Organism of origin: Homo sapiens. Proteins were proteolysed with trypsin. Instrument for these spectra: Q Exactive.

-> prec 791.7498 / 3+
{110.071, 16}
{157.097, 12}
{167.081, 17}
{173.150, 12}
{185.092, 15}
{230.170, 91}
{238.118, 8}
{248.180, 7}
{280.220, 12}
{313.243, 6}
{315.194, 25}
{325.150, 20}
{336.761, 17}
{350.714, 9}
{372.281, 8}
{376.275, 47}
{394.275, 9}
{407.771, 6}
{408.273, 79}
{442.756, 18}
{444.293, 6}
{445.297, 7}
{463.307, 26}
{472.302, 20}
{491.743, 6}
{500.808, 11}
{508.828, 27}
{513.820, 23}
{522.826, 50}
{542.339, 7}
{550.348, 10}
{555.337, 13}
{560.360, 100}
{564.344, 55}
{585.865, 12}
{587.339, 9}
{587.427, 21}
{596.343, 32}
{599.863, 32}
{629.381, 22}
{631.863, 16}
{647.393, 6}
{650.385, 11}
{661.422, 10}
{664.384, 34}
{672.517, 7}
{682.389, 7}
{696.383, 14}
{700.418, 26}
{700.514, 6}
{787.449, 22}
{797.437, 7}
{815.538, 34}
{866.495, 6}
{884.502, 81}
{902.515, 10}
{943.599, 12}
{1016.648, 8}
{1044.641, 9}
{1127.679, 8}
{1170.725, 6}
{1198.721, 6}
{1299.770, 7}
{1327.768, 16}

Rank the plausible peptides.
[TMT6plex]-K[TMT6plex]IDAGTM[Oxidation]AEPSAS[Phospho]PSK[TMT6plex], 0.95

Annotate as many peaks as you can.
y3 560.36; whole tag 230.17; y7-H3PO4 884.50; b3++ 408.27; b6++ 522.83; y1 376.28; b3 815.54; b7++ 596.34; y2 463.31; y5-H3PO4 700.42; y4-H3PO4++ 315.19; b6-H2O++ 513.82; y4-H3PO4 629.38; y6-H3PO4 787.45; b1 587.43; b5++ 472.30; y7-H3PO4++ 442.76; int PS-H2O 167.08; b8++ 631.86; b9-CH4SO 1327.77; int PS 185.09; b9++ 696.38; int PS-CO 157.10; b5 943.60; y5-H3PO4++ 350.71; b6 1044.64; b7-H2O++ 587.34; b7-CH4SO 1127.68; a6 1016.65; y2-H2O 445.30; a2 672.52; b8-CH4SO 1198.72; b2 700.51; y7++ 491.74

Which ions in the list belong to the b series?
b1, b2, b3, b5, b6, b7, b8 and b9.